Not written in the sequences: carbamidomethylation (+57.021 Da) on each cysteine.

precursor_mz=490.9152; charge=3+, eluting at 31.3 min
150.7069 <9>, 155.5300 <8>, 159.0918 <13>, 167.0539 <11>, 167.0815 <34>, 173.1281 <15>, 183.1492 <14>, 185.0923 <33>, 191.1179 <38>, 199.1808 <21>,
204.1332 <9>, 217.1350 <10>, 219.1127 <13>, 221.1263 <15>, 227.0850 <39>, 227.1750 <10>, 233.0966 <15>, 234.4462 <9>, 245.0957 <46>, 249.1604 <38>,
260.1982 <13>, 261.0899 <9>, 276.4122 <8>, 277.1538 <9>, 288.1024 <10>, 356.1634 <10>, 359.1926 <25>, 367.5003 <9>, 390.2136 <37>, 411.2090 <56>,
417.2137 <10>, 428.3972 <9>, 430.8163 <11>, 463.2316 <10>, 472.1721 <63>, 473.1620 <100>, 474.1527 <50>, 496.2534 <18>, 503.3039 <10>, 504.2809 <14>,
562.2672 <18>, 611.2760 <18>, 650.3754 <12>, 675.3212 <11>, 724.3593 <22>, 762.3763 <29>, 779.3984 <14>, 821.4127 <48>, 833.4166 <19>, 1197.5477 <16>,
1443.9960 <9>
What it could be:
#1 EMILYPIDHPDK (99%)
Elemental formula: C67H103N15O20S | Calculated monoisotopic mass: 1469.7225 Da | Precursor error: +0.9 ppm | Observed mass: 1469.724 Da
Peak annotations:
150.7069 <9> <n/a>, 155.5300 <8> <n/a>, 159.0918 <13> <n/a>, 167.0539 <11> <n/a>, 167.0815 <34> <n/a>, 173.1281 <15> <n/a>, 183.1492 <14> <n/a>, 185.0923 <33> <n/a>, 191.1179 <38> <n/a>, 199.1808 <21> <n/a>,
204.1332 <9> <n/a>, 217.1350 <10> <n/a>, 219.1127 <13> <n/a>, 221.1263 <15> <n/a>, 227.0850 <39> <n/a>, 227.1750 <10> <n/a>, 233.0966 <15> <a2>, 234.4462 <9> <n/a>, 245.0957 <46> <n/a>, 249.1604 <38> <n/a>,
260.1982 <13> <n/a>, 261.0899 <9> <b2>, 276.4122 <8> <n/a>, 277.1538 <9> <n/a>, 288.1024 <10> <n/a>, 356.1634 <10> <b3-H2O>, 359.1926 <25> <y3>, 367.5003 <9> <n/a>, 390.2136 <37> <n/a>, 411.2090 <56> <y7^2+>,
417.2137 <10> <n/a>, 428.3972 <9> <n/a>, 430.8163 <11> <n/a>, 463.2316 <10> <n/a>, 472.1721 <63> <n/a>, 473.1620 <100> <n/a>, 474.1527 <50> <n/a>, 496.2534 <18> <y4>, 503.3039 <10> <n/a>, 504.2809 <14> <n/a>,
562.2672 <18> <n/a>, 611.2760 <18> <y5>, 650.3754 <12> <n/a>, 675.3212 <11> <n/a>, 724.3593 <22> <y6>, 762.3763 <29> <n/a>, 779.3984 <14> <n/a>, 821.4127 <48> <y7>, 833.4166 <19> <n/a>, 1197.5477 <16> <n/a>,
1443.9960 <9> <n/a>

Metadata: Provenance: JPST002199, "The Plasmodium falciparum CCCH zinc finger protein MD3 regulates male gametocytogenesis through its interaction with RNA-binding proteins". Sample details: organism: Plasmodium falciparum. Protein digestion was performed with trypsin. Fragmentation by HCD.